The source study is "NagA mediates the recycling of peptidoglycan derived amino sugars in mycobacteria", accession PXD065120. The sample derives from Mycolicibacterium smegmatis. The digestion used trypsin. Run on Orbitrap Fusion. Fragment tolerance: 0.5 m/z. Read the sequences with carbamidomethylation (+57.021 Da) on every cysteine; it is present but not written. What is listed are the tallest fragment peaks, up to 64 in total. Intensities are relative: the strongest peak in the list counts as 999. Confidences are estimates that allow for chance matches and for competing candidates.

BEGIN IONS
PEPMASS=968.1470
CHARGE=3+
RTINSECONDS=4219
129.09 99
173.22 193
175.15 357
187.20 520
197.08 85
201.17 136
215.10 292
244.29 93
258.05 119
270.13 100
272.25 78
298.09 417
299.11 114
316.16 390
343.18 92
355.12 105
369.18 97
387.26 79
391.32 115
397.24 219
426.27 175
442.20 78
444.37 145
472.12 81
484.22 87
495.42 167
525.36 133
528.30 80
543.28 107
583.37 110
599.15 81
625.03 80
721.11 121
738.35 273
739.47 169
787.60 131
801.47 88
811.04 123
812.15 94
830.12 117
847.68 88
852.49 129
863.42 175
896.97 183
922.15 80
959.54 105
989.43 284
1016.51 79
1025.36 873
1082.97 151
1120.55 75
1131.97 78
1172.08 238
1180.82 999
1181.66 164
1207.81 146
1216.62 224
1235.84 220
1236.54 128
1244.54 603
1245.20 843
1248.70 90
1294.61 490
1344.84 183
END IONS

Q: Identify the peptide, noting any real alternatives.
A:
- DVTVGAPVDMRPFAVVSGDHNPIHTDR (prob. 0.99)

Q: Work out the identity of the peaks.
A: 175.15 is y1 | 391.32 is y3 | 528.30 is y4 | 738.35 is y6 | 852.49 is y7 | 989.43 is y8 | 495.42 is y8(2+) | 1248.70 is y11 | 625.03 is y11(2+) | 959.54 is y17(2+) | 1025.36 is y18(2+) | 1180.82 is y21(2+) | 787.60 is y21(3+) | 1244.54 is y23(2+) | 830.12 is y23(3+) | 1294.61 is y24(2+) | 1344.84 is y25(2+) | 896.97 is y25(3+) | 215.10 is b2 | 316.16 is b3 | 472.12 is b5 | 543.28 is b6 | 197.08 is b2-H2O | 298.09 is b3-H2O | 397.24 is b4-H2O | 525.36 is b6-H2O | 187.20 is a2 | 387.26 is a4 | 863.42 is y24(3+) or b17-NH3(2+) | 1082.97 is b21(2+) or y19(2+)

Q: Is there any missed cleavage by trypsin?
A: None present.